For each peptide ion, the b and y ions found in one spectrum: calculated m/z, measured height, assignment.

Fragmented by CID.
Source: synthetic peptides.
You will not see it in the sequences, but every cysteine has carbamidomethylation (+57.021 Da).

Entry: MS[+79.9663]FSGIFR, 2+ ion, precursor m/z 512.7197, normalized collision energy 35
175.119 ... 19 y1
290.166 ... 3 y5 2+
299.046 ... 37 b2
322.187 ... 90 y2
363.700 ... 9 y6 2+
435.271 ... 70 y3
446.115 ... 20 b3
447.199 ... 8 y7 2+
492.293 ... 85 y4
533.147 ... 6 b4
579.325 ... 98 y5
590.168 ... 2 b5
703.252 ... 4 b6
726.393 ... 100 y6
850.320 ... 5 b7
893.392 ... 59 y7

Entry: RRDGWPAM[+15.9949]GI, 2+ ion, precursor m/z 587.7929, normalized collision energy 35
189.123 ... 1 y2
313.210 ... 15 b2
336.159 ... 9 y3
384.699 ... 7 b6 2+
407.196 ... 3 y4
420.217 ... 7 b7 2+
428.236 ... 46 b3
485.258 ... 10 b4
493.735 ... 16 b8 2+
504.249 ... 100 y5
509.742 ... 3 y9 2+
522.246 ... 33 b9 2+
671.337 ... 12 b5
690.328 ... 6 y6
747.349 ... 24 y7
839.427 ... 1 b7

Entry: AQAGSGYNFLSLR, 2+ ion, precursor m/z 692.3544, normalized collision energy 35
200.103 ... 6 b2
271.140 ... 11 b3
288.203 ... 5 y2
328.162 ... 3 b4
375.235 ... 36 y3
415.194 ... 6 b5
472.215 ... 3 b6
488.319 ... 19 y4
528.777 ... 2 y9 2+
557.288 ... 2 y10 2+
592.807 ... 44 y11 2+
635.278 ... 23 b7
656.836 ... 9 y12 2+
749.321 ... 36 b8
896.390 ... 7 b9
912.494 ... 23 y7
969.515 ... 50 y8
1009.474 ... 19 b10
1056.547 ... 25 y9
1096.506 ... 6 b11
1113.569 ... 55 y10
1184.606 ... 100 y11
1209.590 ... 5 b12

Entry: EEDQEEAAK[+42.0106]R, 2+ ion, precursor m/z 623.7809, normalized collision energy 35
175.119 ... 3 y1
259.092 ... 6 b2
345.224 ... 56 y2
373.196 ... 13 y6 2+
374.119 ... 3 b3
416.262 ... 85 y3
437.225 ... 4 y7 2+
487.299 ... 100 y4
494.738 ... 17 y8 2+
502.178 ... 6 b4
559.260 ... 2 y9 2+
616.341 ... 63 y5
631.221 ... 4 b5
745.384 ... 51 y6
760.263 ... 8 b6
831.300 ... 8 b7
873.442 ... 6 y7
902.337 ... 8 b8
988.469 ... 20 y8
1072.443 ... 12 b9

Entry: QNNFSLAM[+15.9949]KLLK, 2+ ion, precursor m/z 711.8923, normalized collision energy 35
243.109 ... 2 b2
260.197 ... 3 y2
373.281 ... 3 y3
460.286 ... 2 y8 2+
582.298 ... 2 b10 2+
590.842 ... 5 y10 2+
591.252 ... 3 b5
638.840 ... 2 b11 2+
647.863 ... 2 y11 2+
648.411 ... 15 y5
704.336 ... 100 b6
1163.588 ... 2 b10
1180.676 ... 3 y10
1276.672 ... 3 b11

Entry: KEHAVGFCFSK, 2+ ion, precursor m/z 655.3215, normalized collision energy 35
234.145 ... 8 y2
258.145 ... 7 b2
311.669 ... 5 b6 2+
344.660 ... 2 y5 2+
373.171 ... 3 y6 2+
381.213 ... 11 y3
385.203 ... 21 b7 2+
395.204 ... 13 b3
422.705 ... 7 y7 2+
465.219 ... 7 b8 2+
466.241 ... 16 b4
526.753 ... 100 y9 2+
538.753 ... 10 b9 2+
541.244 ... 54 y4
565.309 ... 31 b5
582.269 ... 39 b10 2+
591.274 ... 59 y10 2+
622.331 ... 39 b6
688.312 ... 8 y5
745.334 ... 79 y6
769.399 ... 18 b7
844.402 ... 54 y7
915.439 ... 46 y8
929.430 ... 8 b8
1052.498 ... 44 y9
1076.498 ... 21 b9
1163.530 ... 39 b10
1181.541 ... 28 y10

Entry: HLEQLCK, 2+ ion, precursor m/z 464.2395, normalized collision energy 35
147.113 ... 7 y1
251.150 ... 52 b2
274.647 ... 2 y4 2+
307.143 ... 26 y2
311.171 ... 4 b5 2+
339.168 ... 2 y5 2+
380.193 ... 8 b3
395.710 ... 2 y6 2+
420.228 ... 13 y3
508.251 ... 15 b4
548.286 ... 17 y4
621.336 ... 38 b5
677.329 ... 100 y5
781.366 ... 37 b6
790.413 ... 83 y6

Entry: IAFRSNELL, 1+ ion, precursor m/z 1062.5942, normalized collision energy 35
488.298 ... 15 b4
575.330 ... 5 b5
689.373 ... 15 b6
731.405 ... 6 y6
818.416 ... 92 b7
878.473 ... 8 y7
931.500 ... 33 b8
949.510 ... 100 y8

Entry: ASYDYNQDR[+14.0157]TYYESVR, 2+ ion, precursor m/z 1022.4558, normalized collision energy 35
361.219 ... 8 y3
437.167 ... 1 b4
490.262 ... 2 y4
544.280 ... 31 y8 2+
600.230 ... 1 b5
653.325 ... 6 y5
665.823 ... 2 y10 2+
696.297 ... 1 b11 2+
714.273 ... 2 b6
722.844 ... 1 y11 2+
777.828 ... 1 b12 2+
804.376 ... 100 y12 2+
816.389 ... 10 y6
842.332 ... 2 b7
861.890 ... 4 y13 2+
885.866 ... 1 b14 2+
917.436 ... 15 y7
943.421 ... 2 y14 2+
957.358 ... 6 b8
986.937 ... 2 y15 2+
1087.553 ... 18 y8
1127.475 ... 2 b9
1228.523 ... 2 b10
1391.586 ... 5 b11
1554.650 ... 3 b12
1683.692 ... 13 b13
1770.724 ... 2 b14
1869.793 ... 6 b15